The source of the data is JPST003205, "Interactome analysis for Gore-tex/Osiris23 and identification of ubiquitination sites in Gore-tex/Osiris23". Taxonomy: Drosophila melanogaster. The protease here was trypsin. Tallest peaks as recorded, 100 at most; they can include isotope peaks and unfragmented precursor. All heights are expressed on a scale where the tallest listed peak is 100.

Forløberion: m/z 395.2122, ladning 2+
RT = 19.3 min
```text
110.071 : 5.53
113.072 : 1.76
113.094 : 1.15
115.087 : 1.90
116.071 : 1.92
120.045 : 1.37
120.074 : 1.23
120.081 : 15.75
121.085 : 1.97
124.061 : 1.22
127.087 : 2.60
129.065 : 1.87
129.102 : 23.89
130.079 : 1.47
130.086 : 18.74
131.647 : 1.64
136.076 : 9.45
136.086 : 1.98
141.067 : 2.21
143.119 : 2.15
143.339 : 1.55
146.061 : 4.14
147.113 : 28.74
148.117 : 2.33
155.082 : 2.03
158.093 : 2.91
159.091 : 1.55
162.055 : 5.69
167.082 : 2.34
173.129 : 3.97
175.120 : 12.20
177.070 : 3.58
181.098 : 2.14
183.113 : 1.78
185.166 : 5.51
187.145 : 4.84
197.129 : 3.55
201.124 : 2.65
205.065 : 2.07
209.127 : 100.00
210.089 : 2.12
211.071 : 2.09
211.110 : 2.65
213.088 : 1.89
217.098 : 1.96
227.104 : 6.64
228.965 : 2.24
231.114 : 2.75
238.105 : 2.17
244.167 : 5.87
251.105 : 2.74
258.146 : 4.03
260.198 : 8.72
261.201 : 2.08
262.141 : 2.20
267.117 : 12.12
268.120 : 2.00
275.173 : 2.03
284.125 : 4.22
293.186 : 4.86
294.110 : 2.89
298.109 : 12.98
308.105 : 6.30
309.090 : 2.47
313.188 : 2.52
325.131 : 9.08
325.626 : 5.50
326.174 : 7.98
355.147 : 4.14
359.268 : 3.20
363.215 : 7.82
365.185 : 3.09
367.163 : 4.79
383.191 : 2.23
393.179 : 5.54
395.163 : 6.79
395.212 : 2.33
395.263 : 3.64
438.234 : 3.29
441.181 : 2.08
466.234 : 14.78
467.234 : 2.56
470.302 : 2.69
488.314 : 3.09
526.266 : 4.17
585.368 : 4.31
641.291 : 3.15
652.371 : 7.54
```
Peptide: M[Oxidation]GPEVIK - very high
Modifications: oxidation on M1; Molecular formula: C34H60N8O11S; Precursor error: -0.5 ppm; Explained intensity: 28%; Backbone bonds with an ion: 5 of 6; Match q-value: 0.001; Protein: Nuclear pore complex protein Nup93-1 (Nup93-1, Q9XZ06); Organism: Drosophila melanogaster; Residues whose order the peaks leave open: M1-G2
Labelled peaks: 129.102 is y1-H2O | 130.086 is y1-NH3 | 141.067 is b2-CH4SO | 147.113 is y1 | 148.117 is y1 isotope | 177.070 is a2 | 205.065 is b2 | 260.198 is y2 | 261.201 is y2 isotope | 293.186 is y5++ | 359.268 is y3 | 363.215 is p-CH4SO++ | 367.163 is b4-CH4SO | 395.212 is p++ | 466.234 is b5-CH4SO | 467.234 is b5-CH4SO isotope | 470.302 is y4-H2O | 488.314 is y4 | 585.368 is y5